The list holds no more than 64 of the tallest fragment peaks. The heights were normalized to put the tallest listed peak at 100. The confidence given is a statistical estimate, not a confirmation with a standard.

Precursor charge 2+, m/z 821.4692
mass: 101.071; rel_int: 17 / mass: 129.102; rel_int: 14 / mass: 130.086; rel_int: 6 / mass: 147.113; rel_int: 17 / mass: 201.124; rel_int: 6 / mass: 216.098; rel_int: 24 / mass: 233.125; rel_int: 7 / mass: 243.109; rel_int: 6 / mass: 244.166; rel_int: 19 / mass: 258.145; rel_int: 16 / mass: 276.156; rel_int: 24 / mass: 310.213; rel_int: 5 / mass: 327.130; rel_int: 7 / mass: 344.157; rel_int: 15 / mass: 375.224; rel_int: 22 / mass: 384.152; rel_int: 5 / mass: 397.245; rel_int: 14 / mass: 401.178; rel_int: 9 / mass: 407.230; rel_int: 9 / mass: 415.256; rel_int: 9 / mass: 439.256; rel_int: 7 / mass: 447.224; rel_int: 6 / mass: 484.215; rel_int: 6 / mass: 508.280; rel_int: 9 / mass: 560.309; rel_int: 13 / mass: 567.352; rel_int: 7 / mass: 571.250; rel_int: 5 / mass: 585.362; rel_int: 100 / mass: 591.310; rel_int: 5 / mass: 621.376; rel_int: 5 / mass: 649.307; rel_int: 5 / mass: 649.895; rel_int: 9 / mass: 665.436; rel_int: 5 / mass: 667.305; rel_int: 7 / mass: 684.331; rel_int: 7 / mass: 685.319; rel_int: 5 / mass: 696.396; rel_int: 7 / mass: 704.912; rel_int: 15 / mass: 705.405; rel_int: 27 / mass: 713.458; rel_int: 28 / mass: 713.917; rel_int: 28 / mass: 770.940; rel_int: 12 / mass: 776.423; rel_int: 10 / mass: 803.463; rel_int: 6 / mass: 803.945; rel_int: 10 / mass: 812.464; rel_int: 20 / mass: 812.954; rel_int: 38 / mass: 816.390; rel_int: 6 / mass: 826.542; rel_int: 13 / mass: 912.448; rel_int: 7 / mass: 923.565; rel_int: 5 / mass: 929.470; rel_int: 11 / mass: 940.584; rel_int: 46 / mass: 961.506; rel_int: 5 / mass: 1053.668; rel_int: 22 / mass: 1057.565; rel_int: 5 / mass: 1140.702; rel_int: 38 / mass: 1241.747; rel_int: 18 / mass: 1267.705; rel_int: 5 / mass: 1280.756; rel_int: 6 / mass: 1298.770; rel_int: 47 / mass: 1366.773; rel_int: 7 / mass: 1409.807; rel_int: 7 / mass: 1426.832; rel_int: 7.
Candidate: TNQGTSINLKPIVEK [high, 90%]
Modified residues: none
Chemical formula: C71H124N20O24
Error: +8.6 ppm
Intensity explained: 84%
Bonds covered: 13 of 14
Precursor neutral mass: 1640.924 Da
Explained peaks: immonium Q (101.071), y1-H2O (129.102), y1-NH3 (130.086), y1 (147.113), internal SI (201.124), b2 (216.098), internal NQ (243.109), y2-H2O (258.145), y2 (276.156), internal PIV (310.213), b3-NH3 (327.130), b3 (344.157), y3 (375.224), b4-NH3 (384.152), b4 (401.178), internal PIVE (439.256), b5-H2O (484.215), y5-H2O (567.352), b6-H2O (571.250), y5 (585.362), y11^2 (621.376), y12^2 (649.895), b7-H2O (684.331), b7-NH3 (685.319), y13-H2O^2 (704.912), y13-NH3^2 (705.405), y6 (713.458), y13^2 (713.917), y14^2 (770.940), prec-H2O^2 (812.464), prec-NH3^2 (812.954), b8 (816.390), y7 (826.542), b9-NH3 (912.448), y8-NH3 (923.565), b9 (929.470), y8 (940.584), y9 (1053.668), b10 (1057.565), y10 (1140.702), y11 (1241.747), b12 (1267.705), y12-H2O (1280.756), y12 (1298.770), b13 (1366.773), y13-NH3 (1409.807), y13 (1426.832)

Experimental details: Organisms in this study: Cellulophaga lytica and Pseudosulfitobacter pseudonitzschiae. Sample details: material: cells from agar colonies; medium: RMAR agar (1.2% agar). Proteins were proteolysed with trypsin. How were the spectra acquired? On Orbitrap Exploris 480, using HCD.